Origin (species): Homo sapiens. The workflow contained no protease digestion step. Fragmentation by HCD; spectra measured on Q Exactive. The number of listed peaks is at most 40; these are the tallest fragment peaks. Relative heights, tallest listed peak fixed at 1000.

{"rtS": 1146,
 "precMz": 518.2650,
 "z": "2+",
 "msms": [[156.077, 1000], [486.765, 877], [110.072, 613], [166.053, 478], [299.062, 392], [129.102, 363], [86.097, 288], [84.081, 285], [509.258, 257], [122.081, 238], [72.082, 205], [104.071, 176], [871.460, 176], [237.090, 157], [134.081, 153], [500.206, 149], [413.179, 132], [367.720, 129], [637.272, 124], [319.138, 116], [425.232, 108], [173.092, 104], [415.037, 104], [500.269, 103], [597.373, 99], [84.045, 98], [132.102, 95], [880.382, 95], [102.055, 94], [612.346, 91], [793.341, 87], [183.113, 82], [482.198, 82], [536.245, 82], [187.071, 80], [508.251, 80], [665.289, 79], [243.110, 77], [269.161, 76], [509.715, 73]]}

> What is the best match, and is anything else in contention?
GEDHTVKIH (99%)

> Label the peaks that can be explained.
156.077,y1
269.161,y2
597.373,y5
367.720,y6²⁺
425.232,y7²⁺
187.071,b2
509.258,prec-H2O²⁺
72.082,imm. V
84.045,imm. E-H2O
84.081,imm. K-NH3
86.097,imm. L/I
102.055,imm. E
110.072,imm. H

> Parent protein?
Elongator complex protein 2 (ELP2, Q6IA86), residues 811 to 819.

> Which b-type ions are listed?
b2.

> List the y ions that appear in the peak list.
y1, y2, y5, y6 and y7.